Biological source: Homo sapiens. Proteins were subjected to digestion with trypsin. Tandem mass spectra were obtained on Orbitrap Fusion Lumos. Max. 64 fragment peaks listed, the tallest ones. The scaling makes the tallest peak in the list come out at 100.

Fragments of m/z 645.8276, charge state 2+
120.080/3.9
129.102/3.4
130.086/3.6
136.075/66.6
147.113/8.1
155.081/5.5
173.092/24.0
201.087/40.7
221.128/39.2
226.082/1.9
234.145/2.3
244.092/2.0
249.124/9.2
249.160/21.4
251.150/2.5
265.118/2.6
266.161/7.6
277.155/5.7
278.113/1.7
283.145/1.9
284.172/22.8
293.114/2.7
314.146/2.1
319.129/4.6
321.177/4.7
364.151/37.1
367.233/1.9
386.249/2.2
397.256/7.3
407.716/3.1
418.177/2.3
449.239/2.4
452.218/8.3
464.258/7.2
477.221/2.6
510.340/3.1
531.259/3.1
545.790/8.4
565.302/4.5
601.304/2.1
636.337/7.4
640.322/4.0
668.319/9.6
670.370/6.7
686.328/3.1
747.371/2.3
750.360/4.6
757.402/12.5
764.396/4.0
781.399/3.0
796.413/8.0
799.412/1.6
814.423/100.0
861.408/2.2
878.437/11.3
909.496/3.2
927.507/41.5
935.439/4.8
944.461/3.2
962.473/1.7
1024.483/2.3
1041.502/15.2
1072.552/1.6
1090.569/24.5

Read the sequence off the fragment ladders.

The neutral mass is 1289.641 Da for the 2+ precursor at m/z 645.8276.

y series, read from the C-terminus, beginning at water plus a proton (19.018):
y1 147.113: +128.095 = K
y2 284.172: +137.059 = H
y3 397.256: +113.084 = L/I
y4 510.340: +113.084 = L/I
y5 670.370: +160.030 = C(+57.02)
y6 757.402: +87.032 = S
y7 814.423: +57.021 = G
y8 927.507: +113.084 = L/I
y9 1090.569: +163.062 = Y
Last y ion to whole peptide (MH+): 200.08 = tentatively A + E, order unknown

b-ion series, N-terminus onward, starting at 1.007 (a proton):
b2 201.087: +200.080 = tentatively A + E, order unknown
b3 364.151: +163.064 = Y

Partial sequence: [200.080]YLGSC[Carbamidomethyl]LLHK. L stands for leucine or isoleucine, which have the same mass.

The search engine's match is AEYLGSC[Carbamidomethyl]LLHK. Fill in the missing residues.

- AE: calculated 200.080, observed 200.080
Its calculated mass is 1289.644 Da, and the precursor gives 1289.641.

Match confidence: very strong, 99%
Fragment assignments: y1 (147.113) | y2 (284.172) | y3 (397.256) | y4 (510.340) | y5 (670.370) | y6 (757.402) | y7 (814.423) | y7(2+) (407.716) | y8 (927.507) | y8(2+) (464.258) | y9 (1090.569) | y9(2+) (545.790) | b2 (201.087) | b3 (364.151) | y1-H2O (129.102) | y1-NH3 (130.086) | y2-H2O (266.161) | y7-H2O (796.413) | y8-H2O (909.496) | y9-H2O (1072.552) | y10-H2O(2+) (601.304) | a2 (173.092) | internal YL-CO (249.160) | internal LH (251.150) | internal EY-CO (265.118) | internal YL (277.155) | internal EY (293.114) | internal LGSC[Carbamidomethyl] (418.177) | imm Y (136.075)
Probably mixed in: TFYNQAIMSSK/2 at m/z 645.31, with y2 (234.145) | b2 (249.124) | y3 (321.177) | y4 (452.218) | y5 (565.302) | y6 (636.337) | y7 (764.396) | y8 (878.437) | y9 (1041.502)